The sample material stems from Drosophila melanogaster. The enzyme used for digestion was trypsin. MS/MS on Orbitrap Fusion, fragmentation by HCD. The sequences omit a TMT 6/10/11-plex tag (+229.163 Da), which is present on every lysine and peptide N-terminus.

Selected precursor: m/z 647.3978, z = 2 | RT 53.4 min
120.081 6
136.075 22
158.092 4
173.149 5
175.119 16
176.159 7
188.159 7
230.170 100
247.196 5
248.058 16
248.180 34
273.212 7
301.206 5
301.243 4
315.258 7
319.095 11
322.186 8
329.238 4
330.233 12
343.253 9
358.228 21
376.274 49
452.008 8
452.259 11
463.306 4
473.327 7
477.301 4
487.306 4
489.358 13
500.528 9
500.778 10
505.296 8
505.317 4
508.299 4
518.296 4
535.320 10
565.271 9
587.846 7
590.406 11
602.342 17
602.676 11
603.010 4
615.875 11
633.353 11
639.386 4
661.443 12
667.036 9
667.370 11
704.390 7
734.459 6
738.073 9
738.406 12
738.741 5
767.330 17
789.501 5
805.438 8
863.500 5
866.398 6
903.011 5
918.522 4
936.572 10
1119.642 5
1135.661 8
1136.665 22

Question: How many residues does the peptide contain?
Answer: It contains 7 residues.

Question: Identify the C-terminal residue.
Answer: Residue: lysine (K).

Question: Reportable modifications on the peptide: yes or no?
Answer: No modification to report.

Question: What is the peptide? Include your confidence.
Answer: QFQATLK (99%)

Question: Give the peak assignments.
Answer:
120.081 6 immonium F
136.075 22 none
158.092 4 none
173.149 5 none
175.119 16 none
176.159 7 none
188.159 7 none
230.170 100 intact tag
247.196 5 none
248.058 16 none
248.180 34 none
273.212 7 none
301.206 5 none
301.243 4 none
315.258 7 none
319.095 11 none
322.186 8 none
329.238 4 none
330.233 12 a(1)
343.253 9 none
358.228 21 b(1)
376.274 49 y(1)
452.008 8 none
452.259 11 none
463.306 4 none
473.327 7 none
477.301 4 a(2)
487.306 4 none
489.358 13 y(2)
500.528 9 none
500.778 10 none
505.296 8 b(2)
505.317 4 none
508.299 4 none
518.296 4 none
535.320 10 none
565.271 9 none
587.846 7 none
590.406 11 y(3)
602.342 17 none
602.676 11 none
603.010 4 none
615.875 11 none
633.353 11 b(3)
639.386 4 none
661.443 12 y(4)
667.036 9 none
667.370 11 none
704.390 7 b(4)
734.459 6 none
738.073 9 none
738.406 12 none
738.741 5 none
767.330 17 none
789.501 5 y(5)
805.438 8 b(5)
863.500 5 none
866.398 6 none
903.011 5 none
918.522 4 b(6)
936.572 10 y(6)
1119.642 5 none
1135.661 8 none
1136.665 22 none

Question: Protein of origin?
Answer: GH08205p (Dmel\CG3906, Q9W1N9), residues 199 to 205.

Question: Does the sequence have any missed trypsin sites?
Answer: No site was missed.